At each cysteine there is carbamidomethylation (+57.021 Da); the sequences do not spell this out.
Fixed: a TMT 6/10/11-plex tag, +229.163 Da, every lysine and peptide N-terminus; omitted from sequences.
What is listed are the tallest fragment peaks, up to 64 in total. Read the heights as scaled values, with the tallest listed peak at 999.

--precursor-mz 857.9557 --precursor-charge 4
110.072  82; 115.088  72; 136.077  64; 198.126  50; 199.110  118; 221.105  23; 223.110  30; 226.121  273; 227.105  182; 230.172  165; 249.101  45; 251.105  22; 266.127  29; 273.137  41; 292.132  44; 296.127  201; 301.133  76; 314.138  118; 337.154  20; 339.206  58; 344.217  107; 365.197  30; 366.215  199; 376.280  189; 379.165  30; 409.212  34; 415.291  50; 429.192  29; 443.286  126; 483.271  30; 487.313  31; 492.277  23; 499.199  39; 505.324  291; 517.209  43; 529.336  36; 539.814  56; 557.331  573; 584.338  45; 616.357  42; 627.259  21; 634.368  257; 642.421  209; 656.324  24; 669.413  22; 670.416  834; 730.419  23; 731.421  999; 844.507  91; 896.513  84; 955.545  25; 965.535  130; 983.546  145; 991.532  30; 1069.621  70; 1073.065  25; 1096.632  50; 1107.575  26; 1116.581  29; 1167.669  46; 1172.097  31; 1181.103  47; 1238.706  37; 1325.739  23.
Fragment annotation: [(110.07, "imm. H"), (136.08, "imm. Y"), (198.13, "int. PQ-CO"), (199.11, "int. PE-CO"), (223.11, "int. SY-CO"), (226.12, "int. PQ"), (227.11, "int. PE"), (230.17, "intact tag"), (251.11, "int. SY"), (266.13, "int. QH"), (273.14, "int. HY-CO"), (292.13, "int. YQ"), (296.13, "int. PES-H2O"), (301.13, "int. HY"), (314.14, "int. PES"), (339.21, "int. PQL"), (344.22, "b1"), (365.20, "int. VQH"), (366.22, "y4++"), (376.28, "y1"), (379.17, "int. SYQ"), (415.29, "a2"), (429.19, "int. QHY"), (443.29, "b2"), (487.31, "y2-H2O"), (505.32, "y2"), (517.21, "int. HYSE"), (529.34, "a3"), (557.33, "b3"), (616.36, "y3-H2O"), (634.37, "y3"), (642.42, "a4"), (670.42, "b4"), (731.42, "y4"), (844.51, "y5"), (896.51, "b6"), (955.55, "y6-NH3"), (965.54, "b7-H2O"), (983.55, "b7"), (1069.62, "y7"), (1096.63, "b8"), (1107.58, "b18-NH3++"), (1167.67, "b9"), (1172.10, "b19-NH3++"), (1238.71, "b10"), (1325.74, "b11")]
Potential peptides:
#1 NVNIPESIAASYQVQHYSEPQLPEEK - secure, 99%
Calculated monoisotopic mass: 3427.7665 Da
Mass error: +7.9 ppm
Explained intensity: 91%
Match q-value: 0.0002
From protein: NMT1/THI5 like domain protein (Dhaf_2659, B8FW73)
Species: Desulfitobacterium hafniense

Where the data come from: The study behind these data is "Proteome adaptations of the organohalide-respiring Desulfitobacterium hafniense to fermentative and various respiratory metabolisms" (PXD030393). Origin (species): Desulfitobacterium hafniense DCB-2. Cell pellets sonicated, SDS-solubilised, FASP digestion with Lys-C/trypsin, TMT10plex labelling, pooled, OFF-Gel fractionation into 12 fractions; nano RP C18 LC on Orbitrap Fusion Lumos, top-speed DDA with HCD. Sample details: strain: DCB-2; material: cells; extract: OFF-Gel peptide fraction; fraction: 02. enzyme=trypsin. The instrument in this experiment was Orbitrap Fusion Lumos; ions were fragmented by HCD.